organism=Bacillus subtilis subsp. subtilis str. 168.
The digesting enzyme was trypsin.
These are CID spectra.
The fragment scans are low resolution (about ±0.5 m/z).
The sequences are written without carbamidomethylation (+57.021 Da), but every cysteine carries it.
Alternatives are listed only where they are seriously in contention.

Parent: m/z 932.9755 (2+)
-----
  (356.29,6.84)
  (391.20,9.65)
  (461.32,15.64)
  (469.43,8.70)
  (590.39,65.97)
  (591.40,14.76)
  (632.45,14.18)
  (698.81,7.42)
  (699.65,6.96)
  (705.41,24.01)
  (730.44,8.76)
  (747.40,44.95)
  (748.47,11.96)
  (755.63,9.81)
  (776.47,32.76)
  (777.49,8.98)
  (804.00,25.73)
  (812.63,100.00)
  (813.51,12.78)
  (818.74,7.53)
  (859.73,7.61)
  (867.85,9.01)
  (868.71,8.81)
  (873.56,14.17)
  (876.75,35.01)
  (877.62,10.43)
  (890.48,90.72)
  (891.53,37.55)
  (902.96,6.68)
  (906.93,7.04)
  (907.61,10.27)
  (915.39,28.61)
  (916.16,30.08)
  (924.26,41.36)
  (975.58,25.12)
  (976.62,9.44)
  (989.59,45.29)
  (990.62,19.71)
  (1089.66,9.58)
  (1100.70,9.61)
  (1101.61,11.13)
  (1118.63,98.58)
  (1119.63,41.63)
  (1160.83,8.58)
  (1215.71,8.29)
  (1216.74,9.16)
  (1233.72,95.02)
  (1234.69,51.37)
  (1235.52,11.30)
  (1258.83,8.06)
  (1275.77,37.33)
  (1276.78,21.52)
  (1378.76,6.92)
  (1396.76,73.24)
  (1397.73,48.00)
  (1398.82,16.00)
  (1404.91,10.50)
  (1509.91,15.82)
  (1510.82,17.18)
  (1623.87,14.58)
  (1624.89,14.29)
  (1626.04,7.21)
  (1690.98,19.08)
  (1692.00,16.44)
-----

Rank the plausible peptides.
1. LKNLYDEVNADESAKR, probability 99%

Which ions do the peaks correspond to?
461.32 is y4 | 469.43 is b4 | 590.39 is y5 | 591.40 is y5 13C | 632.45 is b5 | 698.81 is y12^2+ | 705.41 is y6 | 730.44 is b6-17 | 747.40 is b6 | 748.47 is b6 13C | 755.63 is y13^2+ | 776.47 is y7 | 777.49 is y7 13C | 812.63 is y14^2+ | 873.56 is y8-17 | 876.75 is y15^2+ | 890.48 is y8 | 891.53 is y8 13C | 924.26 is precursor-18^2+ | 975.58 is b8 | 976.62 is b8 13C | 989.59 is y9 | 990.62 is y9 13C | 1089.66 is b9 | 1100.70 is y10-18 | 1101.61 is y10-17 | 1118.63 is y10 | 1119.63 is y10 13C | 1215.71 is y11-18 | 1233.72 is y11 | 1234.69 is y11 13C | 1275.77 is b11 | 1276.78 is b11 13C | 1378.76 is y12-18 | 1396.76 is y12 | 1397.73 is y12 13C | 1509.91 is y13 | 1510.82 is y13 13C | 1623.87 is y14 | 1624.89 is y14 13C | 1690.98 is b15 | 1692.00 is b15 13C

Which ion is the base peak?
The m/z 812.63 peak is y14^2+, meaning the last 14 residues (NLYDEVNADESAKR), charge 2+.